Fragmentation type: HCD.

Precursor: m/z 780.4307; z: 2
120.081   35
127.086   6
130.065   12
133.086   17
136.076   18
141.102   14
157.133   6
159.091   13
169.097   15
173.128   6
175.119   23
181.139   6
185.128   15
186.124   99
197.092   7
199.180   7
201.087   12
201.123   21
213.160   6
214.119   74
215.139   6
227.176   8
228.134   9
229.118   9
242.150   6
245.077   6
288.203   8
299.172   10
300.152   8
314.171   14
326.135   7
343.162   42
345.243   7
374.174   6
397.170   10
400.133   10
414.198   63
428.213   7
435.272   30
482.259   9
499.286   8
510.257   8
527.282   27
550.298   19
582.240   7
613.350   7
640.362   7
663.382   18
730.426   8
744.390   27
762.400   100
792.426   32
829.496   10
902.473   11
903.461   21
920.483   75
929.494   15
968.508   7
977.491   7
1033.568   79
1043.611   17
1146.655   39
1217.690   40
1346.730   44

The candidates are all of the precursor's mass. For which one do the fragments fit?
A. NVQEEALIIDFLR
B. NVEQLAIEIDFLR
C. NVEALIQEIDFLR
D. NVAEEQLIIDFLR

C

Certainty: 0.99
Peaks accounted for: a2 186.124, y8 1033.568, y7 920.483, b2 214.119, b4 414.198, y11 1346.730, b3 343.162, y10 1217.690, y9 1146.655, immonium F 120.081, y6 792.426, y3 435.272, b5 527.282, y1 175.119, internal-VE-CO 201.123, y7-NH3 903.461, y4 550.298, y5 663.382, internal-AL 185.128, internal-EAL 314.171, internal-EA 201.087, y7-H2O 902.473, b4-NH3 397.170, internal-VE 229.118, b5-NH3 510.257, internal-LI 227.176, y2 288.203, a5 499.286, b2-NH3 197.092, internal-LI-CO 199.180, b6 640.362, b3-NH3 326.135, internal-AL-CO 157.133, internal-IQ 242.150